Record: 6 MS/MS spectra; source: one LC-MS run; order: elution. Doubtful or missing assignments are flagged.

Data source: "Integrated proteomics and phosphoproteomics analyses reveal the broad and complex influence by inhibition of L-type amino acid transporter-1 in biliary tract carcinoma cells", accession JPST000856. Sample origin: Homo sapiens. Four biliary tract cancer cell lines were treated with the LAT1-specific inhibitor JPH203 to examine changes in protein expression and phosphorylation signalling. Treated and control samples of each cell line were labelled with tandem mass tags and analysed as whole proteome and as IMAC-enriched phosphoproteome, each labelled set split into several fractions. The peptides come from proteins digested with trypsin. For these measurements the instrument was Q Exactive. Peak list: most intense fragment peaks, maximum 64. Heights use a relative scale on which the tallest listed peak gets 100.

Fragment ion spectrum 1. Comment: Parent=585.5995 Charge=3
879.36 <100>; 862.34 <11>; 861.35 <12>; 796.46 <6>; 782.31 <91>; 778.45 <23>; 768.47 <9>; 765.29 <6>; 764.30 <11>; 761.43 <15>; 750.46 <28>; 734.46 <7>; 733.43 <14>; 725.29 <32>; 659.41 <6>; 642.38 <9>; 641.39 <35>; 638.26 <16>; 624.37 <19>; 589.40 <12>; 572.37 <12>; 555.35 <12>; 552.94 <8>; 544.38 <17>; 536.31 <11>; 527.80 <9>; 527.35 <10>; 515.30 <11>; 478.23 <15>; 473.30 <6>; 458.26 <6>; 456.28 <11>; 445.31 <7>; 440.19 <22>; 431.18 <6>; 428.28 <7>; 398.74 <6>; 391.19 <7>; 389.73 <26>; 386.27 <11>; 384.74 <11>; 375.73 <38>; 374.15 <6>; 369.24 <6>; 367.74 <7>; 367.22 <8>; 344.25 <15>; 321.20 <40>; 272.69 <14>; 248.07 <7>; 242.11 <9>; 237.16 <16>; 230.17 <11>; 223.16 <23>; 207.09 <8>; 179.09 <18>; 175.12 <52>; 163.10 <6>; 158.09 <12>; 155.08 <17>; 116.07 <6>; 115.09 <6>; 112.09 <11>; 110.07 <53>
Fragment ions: 175.12 = y1 | 391.19 = y3 | 478.23 = y4 | 638.26 = y5 | 725.29 = y6 | 782.31 = y7 | 879.36 = y8 | 440.19 = y8^2 | 386.27 = b1 | 473.30 = b2 | 237.16 = b2^2 | 572.37 = b3 | 158.09 = y1-NH3 | 764.30 = y7-H2O | 765.29 = y7-NH3 | 861.35 = y8-H2O | 862.34 = y8-NH3 | 431.18 = y8-H2O^2 | 456.28 = b2-NH3 | 555.35 = b3-NH3 | 641.39 = b4-H3PO4 | 321.20 = b4-H3PO4^2 | 778.45 = b5-H3PO4 | 389.73 = b5-H3PO4^2 | 445.31 = a2 | 544.38 = a3 | 552.94 = precursor-H3PO4^3 | 155.08 = int. PG | 242.11 = int. PGS | 248.07 = int. SC[+57.0215] | 110.07 = immonium H | 112.09 = immonium R-NH3 | 230.17 = cleaved tag
Potential peptides:
1. [+229.1629]-RSVS[+79.9663]HPGSC[+57.0215]SSER [99%]

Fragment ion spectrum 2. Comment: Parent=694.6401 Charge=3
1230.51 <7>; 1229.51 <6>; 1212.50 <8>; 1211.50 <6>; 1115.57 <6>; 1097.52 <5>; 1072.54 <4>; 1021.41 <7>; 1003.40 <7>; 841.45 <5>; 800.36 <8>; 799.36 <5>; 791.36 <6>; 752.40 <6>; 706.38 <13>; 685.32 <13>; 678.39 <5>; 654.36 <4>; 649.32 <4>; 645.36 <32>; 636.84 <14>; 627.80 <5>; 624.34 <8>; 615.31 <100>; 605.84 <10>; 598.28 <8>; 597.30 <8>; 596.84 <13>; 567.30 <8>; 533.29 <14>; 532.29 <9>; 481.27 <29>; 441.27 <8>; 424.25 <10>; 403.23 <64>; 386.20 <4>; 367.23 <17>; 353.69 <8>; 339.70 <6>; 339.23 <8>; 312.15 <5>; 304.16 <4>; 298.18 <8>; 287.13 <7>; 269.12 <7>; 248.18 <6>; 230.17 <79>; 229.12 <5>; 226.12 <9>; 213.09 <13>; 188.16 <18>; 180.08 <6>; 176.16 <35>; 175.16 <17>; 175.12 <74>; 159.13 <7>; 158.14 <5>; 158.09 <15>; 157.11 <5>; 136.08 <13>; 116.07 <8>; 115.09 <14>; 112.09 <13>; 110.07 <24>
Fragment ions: 175.12 = y1 | 304.16 = y2 | 403.23 = y3 | 615.31 = y5 | 367.23 = b1 | 424.25 = b2 | 481.27 = b3 | 706.38 = b5 | 353.69 = b5^2 | 157.11 = y1-H2O | 158.09 = y1-NH3 | 287.13 = y2-NH3 | 386.20 = y3-NH3 | 597.30 = y5-H2O | 598.28 = y5-NH3 | 799.36 = y7-H3PO4 | 627.80 = b9-H3PO4^2 | 685.32 = b10-H3PO4^2 | 791.36 = b12-H3PO4^2 | 339.23 = a1 | 678.39 = a5 | 213.09 = int. DP | 226.12 = int. PQ | 229.12 = int. VE | 312.15 = int. PDV | 110.07 = immonium H | 112.09 = immonium R-NH3 | 136.08 = immonium Y | 230.17 = cleaved tag
Potential peptides:
1. [+229.1629]-HGGPQYC[+57.0215]RS[+79.9663]DPDVER [99%]

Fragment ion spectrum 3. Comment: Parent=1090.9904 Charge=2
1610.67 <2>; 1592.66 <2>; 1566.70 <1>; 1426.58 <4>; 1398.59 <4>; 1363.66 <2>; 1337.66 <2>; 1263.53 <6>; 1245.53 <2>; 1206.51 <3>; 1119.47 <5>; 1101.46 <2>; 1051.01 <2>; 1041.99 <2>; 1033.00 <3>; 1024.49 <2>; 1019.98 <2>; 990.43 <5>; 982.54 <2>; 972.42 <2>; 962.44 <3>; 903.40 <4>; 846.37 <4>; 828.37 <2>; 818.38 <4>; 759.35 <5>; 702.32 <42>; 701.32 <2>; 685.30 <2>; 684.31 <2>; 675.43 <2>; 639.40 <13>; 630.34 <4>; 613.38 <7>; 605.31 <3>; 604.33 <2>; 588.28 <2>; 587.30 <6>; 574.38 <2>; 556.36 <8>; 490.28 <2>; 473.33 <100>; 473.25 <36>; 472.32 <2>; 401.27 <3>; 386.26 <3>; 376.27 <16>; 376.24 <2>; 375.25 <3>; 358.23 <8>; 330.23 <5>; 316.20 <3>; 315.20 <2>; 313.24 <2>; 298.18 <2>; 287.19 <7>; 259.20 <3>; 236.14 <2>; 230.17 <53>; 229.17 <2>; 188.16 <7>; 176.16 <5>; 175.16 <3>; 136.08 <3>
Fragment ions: 376.27 = y1 | 473.33 = y2 | 574.38 = y3 | 287.19 = b1 | 358.23 = b2 | 473.25 = b3 | 587.30 = b4 | 702.32 = b5 | 759.35 = b6 | 846.37 = b7 | 903.40 = b8 | 990.43 = b9 | 1119.47 = b10 | 1206.51 = b11 | 1263.53 = b12 | 1426.58 = b13 | 556.36 = y3-H2O | 684.31 = b5-H2O | 685.30 = b5-NH3 | 828.37 = b7-H2O | 972.42 = b9-H2O | 1101.46 = b10-H2O | 1610.67 = b15-H3PO4 | 259.20 = a1 | 330.23 = a2 | 818.38 = a7 | 962.44 = a9 | 1398.59 = a13 | 1041.99 = precursor-H3PO4^2 | 136.08 = immonium Y | 230.17 = cleaved tag
Potential peptides:
1. [+229.1629]-GADNDGSGSESGYT[+79.9663]TPK[+229.1629] [45%]
2. [+229.1629]-GADNDGSGSESGYTT[+79.9663]PK[+229.1629] [35%]
3. [+229.1629]-GADNDGSGSESGY[+79.9663]TTPK[+229.1629] [15%]
Too few site-determining ions to place the modification firmly.

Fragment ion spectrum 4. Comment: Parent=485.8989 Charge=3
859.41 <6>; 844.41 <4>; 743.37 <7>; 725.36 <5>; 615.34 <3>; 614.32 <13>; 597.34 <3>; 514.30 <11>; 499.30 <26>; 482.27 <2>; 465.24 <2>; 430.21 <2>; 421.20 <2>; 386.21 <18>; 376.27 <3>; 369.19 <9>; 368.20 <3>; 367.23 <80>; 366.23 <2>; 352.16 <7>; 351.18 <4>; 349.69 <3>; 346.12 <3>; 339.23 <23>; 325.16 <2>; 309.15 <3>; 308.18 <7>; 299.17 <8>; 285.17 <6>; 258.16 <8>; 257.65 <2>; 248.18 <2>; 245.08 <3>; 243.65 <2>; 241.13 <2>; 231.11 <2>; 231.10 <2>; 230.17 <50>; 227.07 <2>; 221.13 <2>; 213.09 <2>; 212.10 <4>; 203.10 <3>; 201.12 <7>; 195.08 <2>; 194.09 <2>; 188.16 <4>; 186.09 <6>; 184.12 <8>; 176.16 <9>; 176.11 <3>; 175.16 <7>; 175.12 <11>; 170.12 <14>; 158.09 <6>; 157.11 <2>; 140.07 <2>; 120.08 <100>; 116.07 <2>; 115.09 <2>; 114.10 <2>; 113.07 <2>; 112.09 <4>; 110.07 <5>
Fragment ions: 175.12 = y1 | 367.23 = b1 | 184.12 = b1^2 | 514.30 = b2 | 257.65 = b2^2 | 308.18 = b3^2 | 859.41 = b5 | 430.21 = b5^2 | 157.11 = y1-H2O | 158.09 = y1-NH3 | 258.16 = y2-H3PO4 | 386.21 = y3-H3PO4 | 499.30 = y4-H3PO4 | 614.32 = y5-H3PO4 | 743.37 = y6-H3PO4 | 844.41 = y7-H3PO4 | 597.34 = b3-H2O | 299.17 = b3-H2O^2 | 421.20 = b5-H2O^2 | 339.23 = a1 | 203.10 = int. TE-CO | 213.09 = int. TE-H2O | 227.07 = int. ED-H2O | 231.10 = int. TE | 245.08 = int. ED | 346.12 = int. TED | 110.07 = immonium H | 112.09 = immonium R-NH3 | 120.08 = immonium F | 230.17 = cleaved tag
Potential peptides:
1. [+229.1629]-HFTEDIQT[+79.9663]R [99%]

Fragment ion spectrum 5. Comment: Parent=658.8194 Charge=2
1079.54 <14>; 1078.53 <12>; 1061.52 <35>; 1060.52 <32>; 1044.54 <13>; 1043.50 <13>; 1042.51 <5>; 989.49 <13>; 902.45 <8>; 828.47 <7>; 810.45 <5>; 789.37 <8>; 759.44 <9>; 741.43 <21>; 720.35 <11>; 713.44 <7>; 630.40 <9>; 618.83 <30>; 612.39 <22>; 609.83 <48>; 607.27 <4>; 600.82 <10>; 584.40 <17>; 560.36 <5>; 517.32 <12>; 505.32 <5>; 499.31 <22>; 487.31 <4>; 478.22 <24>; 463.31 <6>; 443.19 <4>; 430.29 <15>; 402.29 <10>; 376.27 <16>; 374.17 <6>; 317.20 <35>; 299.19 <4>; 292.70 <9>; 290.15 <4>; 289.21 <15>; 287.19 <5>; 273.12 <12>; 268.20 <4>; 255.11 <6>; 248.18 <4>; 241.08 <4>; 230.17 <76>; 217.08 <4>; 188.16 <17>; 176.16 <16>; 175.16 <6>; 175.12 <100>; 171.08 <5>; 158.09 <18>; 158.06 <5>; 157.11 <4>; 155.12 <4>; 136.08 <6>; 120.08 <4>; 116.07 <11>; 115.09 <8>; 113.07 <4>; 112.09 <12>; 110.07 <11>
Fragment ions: 175.12 = y1 | 290.15 = y2 | 478.22 = y4 | 607.27 = y5 | 720.35 = y6 | 317.20 = b1 | 430.29 = b2 | 157.11 = y1-H2O | 158.09 = y1-NH3 | 273.12 = y2-NH3 | 374.17 = y3-NH3 | 789.37 = y7-H3PO4 | 902.45 = y8-H3PO4 | 499.31 = b3-H3PO4 | 612.39 = b4-H3PO4 | 741.43 = b5-H3PO4 | 828.47 = b6-H3PO4 | 1044.54 = b8-H3PO4 | 289.21 = a1 | 402.29 = a2 | 609.83 = precursor-H3PO4^2 | 217.08 = int. ES | 112.09 = immonium R-NH3 | 230.17 = cleaved tag
Potential peptides:
1. [+229.1629]-SLS[+79.9663]LESTDR [99%]

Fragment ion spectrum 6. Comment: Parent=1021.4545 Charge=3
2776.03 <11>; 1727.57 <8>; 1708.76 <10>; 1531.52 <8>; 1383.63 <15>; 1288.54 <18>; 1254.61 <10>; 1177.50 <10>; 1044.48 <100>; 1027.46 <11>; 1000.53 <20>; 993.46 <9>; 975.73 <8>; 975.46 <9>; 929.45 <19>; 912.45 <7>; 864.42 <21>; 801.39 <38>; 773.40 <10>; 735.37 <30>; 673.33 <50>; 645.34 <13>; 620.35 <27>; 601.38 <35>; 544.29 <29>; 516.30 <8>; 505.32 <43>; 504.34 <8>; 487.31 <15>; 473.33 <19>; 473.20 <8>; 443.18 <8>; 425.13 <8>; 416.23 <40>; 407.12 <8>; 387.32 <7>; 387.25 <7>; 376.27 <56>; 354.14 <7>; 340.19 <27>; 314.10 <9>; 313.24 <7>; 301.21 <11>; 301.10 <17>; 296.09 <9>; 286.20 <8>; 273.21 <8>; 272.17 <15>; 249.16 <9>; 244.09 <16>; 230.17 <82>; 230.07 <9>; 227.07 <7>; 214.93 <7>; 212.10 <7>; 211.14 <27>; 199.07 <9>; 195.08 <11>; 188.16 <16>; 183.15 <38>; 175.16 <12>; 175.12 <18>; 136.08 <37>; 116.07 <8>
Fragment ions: 376.27 = y1 | 505.32 = y2 | 620.35 = y3 | 735.37 = y4 | 864.42 = y5 | 993.46 = y6 | 301.21 = b1 | 416.23 = b2 | 544.29 = b3 | 673.33 = b4 | 801.39 = b5 | 929.45 = b6 | 1044.48 = b7 | 1254.61 = b9 | 487.31 = y2-H2O | 1177.50 = y8-H3PO4 | 1027.46 = b7-NH3 | 273.21 = a1 | 516.30 = a3 | 645.34 = a4 | 183.15 = int. PL-CO | 211.14 = int. PL | 244.09 = int. DQ | 340.19 = int. PLE | 136.08 = immonium Y | 230.17 = cleaved tag
Potential peptides:
1. [+229.1629]-ADQEQQDPLEYLQS[+79.9663]DEEDDEK[+229.1629] [95%]